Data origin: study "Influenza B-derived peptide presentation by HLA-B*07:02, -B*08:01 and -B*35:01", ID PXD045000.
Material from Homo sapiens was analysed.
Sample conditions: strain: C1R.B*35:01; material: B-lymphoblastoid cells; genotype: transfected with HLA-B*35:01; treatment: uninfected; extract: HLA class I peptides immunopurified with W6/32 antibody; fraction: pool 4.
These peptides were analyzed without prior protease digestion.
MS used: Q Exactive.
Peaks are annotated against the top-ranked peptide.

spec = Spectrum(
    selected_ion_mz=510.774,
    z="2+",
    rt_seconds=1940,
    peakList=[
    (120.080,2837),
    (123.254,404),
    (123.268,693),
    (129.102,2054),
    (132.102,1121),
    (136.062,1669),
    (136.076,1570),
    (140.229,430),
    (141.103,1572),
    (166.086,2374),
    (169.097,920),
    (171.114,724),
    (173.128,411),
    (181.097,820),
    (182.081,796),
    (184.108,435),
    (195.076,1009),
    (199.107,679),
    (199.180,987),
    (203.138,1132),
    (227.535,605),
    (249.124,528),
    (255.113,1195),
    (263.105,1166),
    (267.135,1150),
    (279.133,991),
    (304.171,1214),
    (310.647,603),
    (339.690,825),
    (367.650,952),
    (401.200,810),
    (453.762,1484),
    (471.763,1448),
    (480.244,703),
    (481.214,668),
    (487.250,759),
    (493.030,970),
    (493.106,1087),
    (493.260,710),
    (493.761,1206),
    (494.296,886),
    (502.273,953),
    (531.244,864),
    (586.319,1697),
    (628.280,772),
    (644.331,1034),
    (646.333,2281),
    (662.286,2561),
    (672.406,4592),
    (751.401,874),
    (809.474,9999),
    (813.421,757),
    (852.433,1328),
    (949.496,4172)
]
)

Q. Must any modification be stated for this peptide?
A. No, none to report.

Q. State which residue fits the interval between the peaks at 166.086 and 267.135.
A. The distance between the peaks is 101.049, which fits the residue mass of threonine (T), 101.048.

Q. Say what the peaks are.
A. y1 +F at 166.086, y2 +T at 267.135, y4 +KV at 494.296, y6 +QE at 751.401, y7 +T at 852.433, y8 +P at 949.496, b2 +AP at 169.097, y2-H2O at 249.124, a2 at 141.103, TQEK internal at 487.250, Imm-F at 120.080

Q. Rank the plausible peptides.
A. APTQEKVTF (confidence 99%)

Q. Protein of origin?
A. 1-phosphatidylinositol 4,5-bisphosphate phosphodiesterase gamma-2 (PLCG2, P16885), residues 1114 to 1122.

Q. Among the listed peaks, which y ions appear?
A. y1, y2, y4, y6, y7 and y8.